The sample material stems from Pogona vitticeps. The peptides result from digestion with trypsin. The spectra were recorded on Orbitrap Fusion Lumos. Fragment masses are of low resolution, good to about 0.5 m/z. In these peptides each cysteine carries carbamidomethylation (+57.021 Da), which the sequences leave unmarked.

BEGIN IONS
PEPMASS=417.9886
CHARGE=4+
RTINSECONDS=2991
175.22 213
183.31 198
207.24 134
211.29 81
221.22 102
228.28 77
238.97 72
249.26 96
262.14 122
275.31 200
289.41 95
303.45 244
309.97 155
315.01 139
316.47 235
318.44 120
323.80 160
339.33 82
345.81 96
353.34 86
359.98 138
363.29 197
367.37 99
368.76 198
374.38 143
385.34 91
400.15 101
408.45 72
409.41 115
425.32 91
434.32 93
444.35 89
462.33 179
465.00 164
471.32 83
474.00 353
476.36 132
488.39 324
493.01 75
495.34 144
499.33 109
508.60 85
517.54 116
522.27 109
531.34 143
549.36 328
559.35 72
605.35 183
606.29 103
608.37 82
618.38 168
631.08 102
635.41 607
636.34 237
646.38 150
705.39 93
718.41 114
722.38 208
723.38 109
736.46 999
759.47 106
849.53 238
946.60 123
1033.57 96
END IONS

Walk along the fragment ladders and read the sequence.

The neutral mass calculated from the precursor m/z 417.9886 and charge 4+ is 1667.925 Da.

For the y series, read from the C-terminus and start from water plus a proton (19.018):
y2 275.31: +256.29 = possibly K/Q + K/Q
y3 374.38: +99.07 = V
y4 488.39: +114.01 = N
y5 635.41: +147.02 = F
y6 736.46: +101.05 = T
y7 849.53: +113.07 = L/I
y8 946.60: +97.07 = P
y9 1033.57: +86.97 = S
From the last y ion to the intact peptide (MH+): 635.36 = an unassigned stretch

b series, read from the N-terminus, starting from a proton (1.007):
b2 175.22: +174.21 = possibly S + S
b3 262.14: +86.92 = S

The complement of y 1033.57 lies 374.23 from b 262.14: an unassigned stretch

Sequence with mass gaps: (174.21 Da)S(374.23 Da)SPLTFNV(256.29 Da). L is written for L/I.

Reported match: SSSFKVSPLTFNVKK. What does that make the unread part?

The gap of 174.21 is SS, calculated 174.064.
The gap of 374.23 is FKV, calculated 374.232.
The gap of 256.29 is KK, calculated 256.190.
The peptide's calculated mass is 1667.925 Da.

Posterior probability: 99%
What each peak is: {"y6": 736.46, "y5": 635.41, "y8^2": 474.00, "y4": 488.39, "y7": 849.53, "b2": 175.22, "y2": 275.31, "y6^2": 368.76, "b6-H2O or y5-NH3": 618.38, "y3": 374.38, "y8": 946.60, "b3": 262.14, "y9^2": 517.54, "y11^2": 631.08, "y9": 1033.57, "b7-H2O": 705.39, "y7^2": 425.32, "b7-H2O^2": 353.34, "y4-NH3": 471.32, "a6": 608.37, "y13-H2O^3": 493.01}